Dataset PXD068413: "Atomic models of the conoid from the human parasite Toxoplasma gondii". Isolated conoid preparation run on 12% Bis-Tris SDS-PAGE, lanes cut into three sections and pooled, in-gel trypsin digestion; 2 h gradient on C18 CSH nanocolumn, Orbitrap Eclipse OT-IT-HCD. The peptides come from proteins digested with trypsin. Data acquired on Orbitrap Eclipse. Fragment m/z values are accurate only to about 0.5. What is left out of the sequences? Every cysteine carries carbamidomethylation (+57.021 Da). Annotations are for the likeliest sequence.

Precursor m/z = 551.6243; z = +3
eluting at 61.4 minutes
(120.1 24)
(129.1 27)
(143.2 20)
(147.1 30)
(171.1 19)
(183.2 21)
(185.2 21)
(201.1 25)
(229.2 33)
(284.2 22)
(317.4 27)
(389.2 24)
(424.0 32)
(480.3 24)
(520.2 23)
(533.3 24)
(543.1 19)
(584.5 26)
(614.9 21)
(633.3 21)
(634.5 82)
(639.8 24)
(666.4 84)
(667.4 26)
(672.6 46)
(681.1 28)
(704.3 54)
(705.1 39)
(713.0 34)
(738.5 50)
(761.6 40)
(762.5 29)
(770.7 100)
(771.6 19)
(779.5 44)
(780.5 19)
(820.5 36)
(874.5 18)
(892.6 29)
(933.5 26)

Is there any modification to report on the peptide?
Yes. Modification entry: oxidation on M5.

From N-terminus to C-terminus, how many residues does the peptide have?
The peptide is 14 residues long.

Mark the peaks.
y1-H2O 129.1
y1 147.1
a2 201.1
b2 229.2
y3 or b5++ 317.4
y4 480.3
y10++ 584.5
b5 633.3
y6 666.4
y6 isotope 667.4
y12++ 713.0
y13++ 770.7
y7 779.5
y7 isotope 780.5
b7 874.5
y8 892.6

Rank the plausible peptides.
LDQEM[+15.9949]KLLGEYGLK, firm, 99%

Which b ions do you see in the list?
b2, b5 and b7.

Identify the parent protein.
Ribosomal protein RPS9 (TGRH88_062360, A0A7J6JUT1), residues 24 to 37.

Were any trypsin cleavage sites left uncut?
Cleavage was missed after K6, for a total of 1.